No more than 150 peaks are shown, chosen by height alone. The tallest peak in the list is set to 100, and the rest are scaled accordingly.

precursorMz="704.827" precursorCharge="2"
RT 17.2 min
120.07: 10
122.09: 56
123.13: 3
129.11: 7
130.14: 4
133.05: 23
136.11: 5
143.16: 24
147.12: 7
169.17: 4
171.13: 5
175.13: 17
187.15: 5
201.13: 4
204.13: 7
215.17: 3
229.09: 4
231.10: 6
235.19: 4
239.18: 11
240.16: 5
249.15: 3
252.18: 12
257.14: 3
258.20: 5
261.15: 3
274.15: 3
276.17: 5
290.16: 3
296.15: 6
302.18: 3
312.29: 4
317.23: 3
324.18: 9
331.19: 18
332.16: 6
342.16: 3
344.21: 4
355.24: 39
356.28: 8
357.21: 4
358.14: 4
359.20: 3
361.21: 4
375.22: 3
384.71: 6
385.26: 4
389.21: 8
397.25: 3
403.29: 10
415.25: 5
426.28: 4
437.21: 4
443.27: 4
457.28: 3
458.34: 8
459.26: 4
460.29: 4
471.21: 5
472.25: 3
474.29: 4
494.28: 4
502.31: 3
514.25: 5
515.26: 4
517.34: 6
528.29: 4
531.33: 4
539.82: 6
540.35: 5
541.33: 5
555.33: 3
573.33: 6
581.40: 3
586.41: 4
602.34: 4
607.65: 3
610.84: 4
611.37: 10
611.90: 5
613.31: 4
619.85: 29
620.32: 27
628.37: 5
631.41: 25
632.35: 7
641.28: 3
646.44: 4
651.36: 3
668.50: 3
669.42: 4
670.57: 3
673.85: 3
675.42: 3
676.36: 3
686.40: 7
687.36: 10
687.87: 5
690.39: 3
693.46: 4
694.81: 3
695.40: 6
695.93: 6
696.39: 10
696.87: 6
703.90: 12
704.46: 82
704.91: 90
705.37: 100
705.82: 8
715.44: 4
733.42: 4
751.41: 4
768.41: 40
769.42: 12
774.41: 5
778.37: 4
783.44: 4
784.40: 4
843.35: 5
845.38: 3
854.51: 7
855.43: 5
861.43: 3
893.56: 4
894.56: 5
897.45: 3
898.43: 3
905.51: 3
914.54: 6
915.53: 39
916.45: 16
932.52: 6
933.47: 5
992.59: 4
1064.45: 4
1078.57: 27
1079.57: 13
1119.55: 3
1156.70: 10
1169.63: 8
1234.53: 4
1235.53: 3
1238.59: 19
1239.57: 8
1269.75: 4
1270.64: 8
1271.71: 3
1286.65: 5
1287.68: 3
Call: GIC(+57.02)YFHNNIDR
Probability: 0.99
Next best: none
Mods: carbamidomethylation on C3
Intensity explained: 29%
Bond coverage: 9 of 10
Source protein: Uncharacterized protein (Nmar_0775, A9A5G0)
Residues: 60-70
Labelled peaks:
120.07	immonium F
136.11	immonium Y
143.16	a2
171.13	b2
175.13	y1
290.16	y2
331.19	b3
384.71	y6 2+
403.29	y3
458.34	y7 2+
494.28	b4
517.34	y4
539.82	y8 2+
619.85	y9 2+
631.41	y5
632.35	y5 isotope
641.28	b5
695.93	precursor-H2O 2+
751.41	y6-NH3
768.41	y6
769.42	y6 isotope
778.37	b6
897.45	y7-H2O
898.43	y7-NH3
915.53	y7
916.45	y7 isotope
1078.57	y8
1079.57	y8 isotope
1119.55	b9
1234.53	b10
1235.53	b10 isotope
1238.59	y9
1239.57	y9 isotope

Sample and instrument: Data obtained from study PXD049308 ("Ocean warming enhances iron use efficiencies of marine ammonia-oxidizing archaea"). Sample from Nitrosopumilus maritimus SCM1. Sample details: strain: SCM1; material: whole cells; medium: trace metal clean medium with 1 mM ammonia. Proteolysis: trypsin. Instrument = Orbitrap Fusion. Fragment masses are of low resolution, good to about 0.5 m/z.